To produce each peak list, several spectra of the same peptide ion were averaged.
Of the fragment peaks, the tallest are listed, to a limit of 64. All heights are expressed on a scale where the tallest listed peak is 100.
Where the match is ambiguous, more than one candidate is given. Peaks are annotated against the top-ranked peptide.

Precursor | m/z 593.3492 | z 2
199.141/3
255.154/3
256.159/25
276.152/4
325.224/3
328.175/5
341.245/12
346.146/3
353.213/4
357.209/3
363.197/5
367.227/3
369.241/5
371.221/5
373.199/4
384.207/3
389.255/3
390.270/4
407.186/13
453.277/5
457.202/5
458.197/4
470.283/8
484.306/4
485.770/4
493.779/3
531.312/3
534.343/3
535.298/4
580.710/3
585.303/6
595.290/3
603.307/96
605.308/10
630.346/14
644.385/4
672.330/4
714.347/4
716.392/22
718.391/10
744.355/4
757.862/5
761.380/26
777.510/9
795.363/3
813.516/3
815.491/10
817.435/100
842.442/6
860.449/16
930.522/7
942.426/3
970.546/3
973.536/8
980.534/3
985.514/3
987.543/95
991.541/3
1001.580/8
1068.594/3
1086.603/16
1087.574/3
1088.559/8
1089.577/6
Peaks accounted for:
mz,ion
276.152,y2 +EK
407.186,y3 +M
603.307,y5 +PV
716.392,y6 +L
817.435,y7 +T
930.522,y8 +I
987.543,y9 +G
1086.603,y10 +V
199.141,b2 +VV
256.159,b3 +G
369.241,b4 +I
470.283,b5 +T
585.303,y5-H2O
485.770,y9-NH3++
1068.594,y10-H2O
535.298,y10-NH3++
341.245,a4
371.221,int VGIT
457.202,int PVME
Top candidate: VVGITLPVMEK
Confidence: 0.99
PTMs: none; Elemental formula: C54H96N12O15S; Explained intensity: 64%; Backbone bonds with an ion: 8 of 10

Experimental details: The specimen is from Zea mays. Fragmented using CID.